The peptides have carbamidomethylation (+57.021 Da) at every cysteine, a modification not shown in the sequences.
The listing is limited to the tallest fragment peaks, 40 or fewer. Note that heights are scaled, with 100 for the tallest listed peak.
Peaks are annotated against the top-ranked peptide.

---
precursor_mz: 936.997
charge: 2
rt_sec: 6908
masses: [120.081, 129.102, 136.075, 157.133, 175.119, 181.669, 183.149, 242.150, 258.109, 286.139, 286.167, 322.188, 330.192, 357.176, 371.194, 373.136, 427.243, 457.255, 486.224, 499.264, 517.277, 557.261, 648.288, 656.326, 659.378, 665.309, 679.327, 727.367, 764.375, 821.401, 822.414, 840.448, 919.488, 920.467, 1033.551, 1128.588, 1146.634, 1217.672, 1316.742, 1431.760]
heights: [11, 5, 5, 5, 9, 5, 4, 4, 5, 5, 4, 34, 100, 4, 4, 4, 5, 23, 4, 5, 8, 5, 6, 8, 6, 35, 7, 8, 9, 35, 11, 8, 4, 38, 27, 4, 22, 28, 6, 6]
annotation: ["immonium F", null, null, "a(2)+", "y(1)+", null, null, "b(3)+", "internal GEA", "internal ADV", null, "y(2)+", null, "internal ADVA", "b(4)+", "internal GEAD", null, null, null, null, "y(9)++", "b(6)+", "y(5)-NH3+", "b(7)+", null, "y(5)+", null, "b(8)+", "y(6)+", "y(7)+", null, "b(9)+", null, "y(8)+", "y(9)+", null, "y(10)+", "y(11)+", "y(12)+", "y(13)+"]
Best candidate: ALGEADVALIVGVPMDFR (prob. 99%)
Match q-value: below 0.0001
Observed mass: 1871.979 Da
Residues whose order the peaks leave open: A1-G3, P14-D16

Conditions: The sample is from Mycobacterium tuberculosis H37Rv. Protein cleavage by trypsin. Instrument = Orbitrap Eclipse.